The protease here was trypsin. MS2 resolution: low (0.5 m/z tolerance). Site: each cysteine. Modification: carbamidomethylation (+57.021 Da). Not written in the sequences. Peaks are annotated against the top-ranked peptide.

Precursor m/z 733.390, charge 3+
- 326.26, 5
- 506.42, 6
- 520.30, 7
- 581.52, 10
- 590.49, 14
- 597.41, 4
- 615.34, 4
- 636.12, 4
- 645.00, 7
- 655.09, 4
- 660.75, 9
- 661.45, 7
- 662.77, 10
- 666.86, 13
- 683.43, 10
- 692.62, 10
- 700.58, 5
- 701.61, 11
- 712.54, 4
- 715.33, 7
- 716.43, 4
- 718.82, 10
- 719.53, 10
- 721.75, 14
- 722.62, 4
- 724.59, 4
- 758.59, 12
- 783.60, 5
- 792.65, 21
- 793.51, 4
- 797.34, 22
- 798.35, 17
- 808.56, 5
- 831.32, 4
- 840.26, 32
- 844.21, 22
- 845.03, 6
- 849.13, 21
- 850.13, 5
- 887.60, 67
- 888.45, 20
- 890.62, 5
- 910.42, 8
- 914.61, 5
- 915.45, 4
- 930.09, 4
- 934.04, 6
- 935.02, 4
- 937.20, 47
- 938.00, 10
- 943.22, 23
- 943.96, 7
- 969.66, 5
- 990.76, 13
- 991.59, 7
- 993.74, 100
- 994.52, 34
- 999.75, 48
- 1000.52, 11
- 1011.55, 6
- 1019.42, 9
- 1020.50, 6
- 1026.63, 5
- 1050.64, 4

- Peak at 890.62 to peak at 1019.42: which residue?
  The match is glutamate (E): gap 128.80, residue mass 129.04.

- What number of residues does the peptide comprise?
  19 residues.

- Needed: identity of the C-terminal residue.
  It is lysine (K).

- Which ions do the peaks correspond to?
  520.30 = y4 | 581.52 = y10-H2O++ | 590.49 = y10++ | 597.41 = b6-H2O | 615.34 = b6 | 645.00 = b12++ | 655.09 = y11++ | 666.86 = y17+++ | 683.43 = y5 | 692.62 = b13-H2O++ | 701.61 = b13++ | 718.82 = y12++ | 758.59 = b14++ | 792.65 = y13++ | 797.34 = y6 | 840.26 = b15++ | 849.13 = y14++ | 890.62 = b8 | 910.42 = y7 | 914.61 = y15++ | 943.22 = y16++ | 990.76 = y17-H2O++ | 999.75 = y17++ | 1011.55 = y8 | 1019.42 = b9 | 1020.50 = b9 13C | 1026.63 = b18++

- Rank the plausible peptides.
  TVLGMLFKEPATINYPFEK, probability 0.99